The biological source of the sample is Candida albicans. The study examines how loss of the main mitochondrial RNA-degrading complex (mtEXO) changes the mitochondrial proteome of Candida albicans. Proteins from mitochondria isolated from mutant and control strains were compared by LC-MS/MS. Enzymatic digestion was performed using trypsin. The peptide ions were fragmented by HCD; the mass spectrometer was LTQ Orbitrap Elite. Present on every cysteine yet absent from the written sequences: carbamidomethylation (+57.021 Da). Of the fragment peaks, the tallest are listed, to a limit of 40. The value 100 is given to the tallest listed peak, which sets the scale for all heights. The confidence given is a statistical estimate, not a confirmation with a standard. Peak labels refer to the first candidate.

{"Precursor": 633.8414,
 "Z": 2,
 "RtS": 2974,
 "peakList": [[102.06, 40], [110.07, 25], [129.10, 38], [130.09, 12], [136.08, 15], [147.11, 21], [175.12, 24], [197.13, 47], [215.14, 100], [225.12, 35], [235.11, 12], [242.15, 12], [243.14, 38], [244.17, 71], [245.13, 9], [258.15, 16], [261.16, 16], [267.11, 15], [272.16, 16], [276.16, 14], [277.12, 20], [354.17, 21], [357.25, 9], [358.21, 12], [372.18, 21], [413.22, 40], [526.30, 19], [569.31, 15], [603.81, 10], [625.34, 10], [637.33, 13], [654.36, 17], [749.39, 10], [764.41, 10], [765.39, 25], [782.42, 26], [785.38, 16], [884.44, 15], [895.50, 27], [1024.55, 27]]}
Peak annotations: y(1) +K at 147.11, y(2) +E at 276.16, y(3) +H at 413.22, y(4) +L at 526.30, y(5) +Q at 654.36, y(6) +Q at 782.42, y(7) +L at 895.50, y(8) +E at 1024.55, b(2) +EL at 243.14, b(3) +E at 372.18, y(1)-H2O at 129.10, y(1)-NH3 at 130.09, y(2)-H2O at 258.15, y(5)-NH3 at 637.33, y(6)-H2O at 764.41, y(6)-NH3 at 765.39, b(2)-H2O at 225.12, b(3)-H2O at 354.17, a(1) at 102.06, a(2) at 215.14, int LQ at 242.15, int HE at 267.11, imm(H) at 110.07
Call: ELELQQLHEK
Confidence: firm
Formula: C55H91N15O19; Intensity explained: 65%; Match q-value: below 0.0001